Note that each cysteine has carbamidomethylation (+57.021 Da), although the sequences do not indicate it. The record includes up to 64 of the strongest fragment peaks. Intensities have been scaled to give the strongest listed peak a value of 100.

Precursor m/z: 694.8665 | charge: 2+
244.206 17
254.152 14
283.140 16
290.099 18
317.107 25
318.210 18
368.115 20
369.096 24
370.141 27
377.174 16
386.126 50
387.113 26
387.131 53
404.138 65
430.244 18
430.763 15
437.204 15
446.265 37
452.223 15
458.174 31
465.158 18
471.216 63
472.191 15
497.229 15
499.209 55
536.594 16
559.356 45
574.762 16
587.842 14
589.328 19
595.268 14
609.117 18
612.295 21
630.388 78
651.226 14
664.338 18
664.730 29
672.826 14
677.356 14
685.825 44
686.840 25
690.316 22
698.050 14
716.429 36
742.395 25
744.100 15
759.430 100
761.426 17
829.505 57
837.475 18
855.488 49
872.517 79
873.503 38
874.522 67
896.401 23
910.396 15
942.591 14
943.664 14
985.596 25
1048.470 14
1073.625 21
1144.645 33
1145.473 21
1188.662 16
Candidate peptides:
1. NSDSILEAIQK[Carbamyl]K	strong
Modified residues: carbamylation on K11; Theoretical neutral mass: 1387.7307 Da; Mass error: -8.8 ppm; Matched intensity: 37%; Bonds covered: 8 of 11; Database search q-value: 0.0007
Fragment assignments:
* 759.430 = y6
* 872.517 = y7
* 630.388 = y5
* 404.138 = b4
* 499.209 = b5-18
* 386.126 = b4-18
* 855.488 = y7-17
* 559.356 = y4
* 446.265 = y3
* 387.113 = b4-17
* 317.107 = b3
* 985.596 = y8
* 612.295 = b6-18
* 318.210 = y2

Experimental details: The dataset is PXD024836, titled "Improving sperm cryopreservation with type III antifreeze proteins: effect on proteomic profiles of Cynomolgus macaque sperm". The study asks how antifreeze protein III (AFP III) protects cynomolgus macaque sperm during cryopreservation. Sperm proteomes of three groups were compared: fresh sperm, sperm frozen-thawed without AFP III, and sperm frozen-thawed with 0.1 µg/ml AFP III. Enzymatic digestion was performed using trypsin. Acquired on timsTOF Pro.